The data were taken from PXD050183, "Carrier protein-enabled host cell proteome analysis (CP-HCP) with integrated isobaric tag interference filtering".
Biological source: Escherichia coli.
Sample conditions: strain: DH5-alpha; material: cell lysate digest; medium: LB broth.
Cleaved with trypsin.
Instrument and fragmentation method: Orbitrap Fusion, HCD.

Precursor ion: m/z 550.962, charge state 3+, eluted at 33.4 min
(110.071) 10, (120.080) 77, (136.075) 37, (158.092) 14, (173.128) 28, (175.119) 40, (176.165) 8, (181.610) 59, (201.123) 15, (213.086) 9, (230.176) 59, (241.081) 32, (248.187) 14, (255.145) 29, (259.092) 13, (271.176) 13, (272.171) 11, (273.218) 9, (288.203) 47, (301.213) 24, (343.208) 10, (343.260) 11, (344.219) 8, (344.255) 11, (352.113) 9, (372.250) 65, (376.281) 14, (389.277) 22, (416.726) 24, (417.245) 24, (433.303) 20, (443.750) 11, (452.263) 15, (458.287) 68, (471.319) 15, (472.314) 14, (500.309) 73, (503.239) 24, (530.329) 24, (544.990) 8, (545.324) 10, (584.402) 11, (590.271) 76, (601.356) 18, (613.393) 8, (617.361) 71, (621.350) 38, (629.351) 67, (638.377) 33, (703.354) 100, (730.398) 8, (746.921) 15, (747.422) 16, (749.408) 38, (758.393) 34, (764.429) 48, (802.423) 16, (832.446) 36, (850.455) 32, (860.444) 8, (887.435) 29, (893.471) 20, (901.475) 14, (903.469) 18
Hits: {"[+229.1629]-AAQEEEFSLELR": "99%"}
Mods: a TMT 6/10/11-plex tag on the N-terminus
Intensity explained: 38%
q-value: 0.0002
From protein: RNA polymerase-binding transcription factor DksA (dksA, P0ABS3)
Protein positions: 76-87
Species: Escherichia coli
Observed mass: 1649.864 Da
Peaks accounted for:
  120.080 imm. F
  158.092 y1-NH3
  173.128 int. SL-CO
  175.119 y1
  201.123 int. SL
  241.081 int. EE-H2O
  259.092 int. EE
  271.176 y2-NH3
  288.203 y2
  417.245 y3
  472.314 a3
  500.309 b3
  530.329 y4
  617.361 y5
  629.351 b4
  758.393 b5
  764.429 y6
  887.435 b6
  893.471 y7